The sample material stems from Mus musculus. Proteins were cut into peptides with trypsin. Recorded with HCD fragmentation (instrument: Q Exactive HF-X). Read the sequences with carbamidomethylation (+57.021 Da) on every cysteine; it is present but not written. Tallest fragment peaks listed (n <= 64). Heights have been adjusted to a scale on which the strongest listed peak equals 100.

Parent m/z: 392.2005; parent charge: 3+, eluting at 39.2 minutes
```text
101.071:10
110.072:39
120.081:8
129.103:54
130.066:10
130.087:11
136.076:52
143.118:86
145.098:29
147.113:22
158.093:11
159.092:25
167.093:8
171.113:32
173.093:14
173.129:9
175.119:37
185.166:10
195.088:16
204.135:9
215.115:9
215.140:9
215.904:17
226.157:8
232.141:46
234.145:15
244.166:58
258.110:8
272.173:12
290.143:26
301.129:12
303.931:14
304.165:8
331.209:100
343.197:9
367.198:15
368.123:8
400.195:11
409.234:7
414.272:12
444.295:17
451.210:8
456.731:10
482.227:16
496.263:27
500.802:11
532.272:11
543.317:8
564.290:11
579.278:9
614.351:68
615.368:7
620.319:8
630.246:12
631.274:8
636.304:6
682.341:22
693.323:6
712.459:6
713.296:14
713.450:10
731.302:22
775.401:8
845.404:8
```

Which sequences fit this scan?
VYHDDTLVGR, probability 99%

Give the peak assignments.
175.119 (y1 +R), 232.141 (y2 +G), 331.209 (y3 +V), 444.295 (y4 +L), 775.401 (y7 +DDT), 456.731 (y8(2+) +H), 400.195 (b3 +VYH), 731.302 (b6 +DDT), 158.093 (y1-NH3), 215.115 (y2-NH3), 713.296 (b6-H2O), 368.123 (internal HDD), 110.072 (imm H), 136.076 (imm Y)

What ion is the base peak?
m/z 331.209 is due to y3, that is, the last 3 residues (VGR), charge 1+.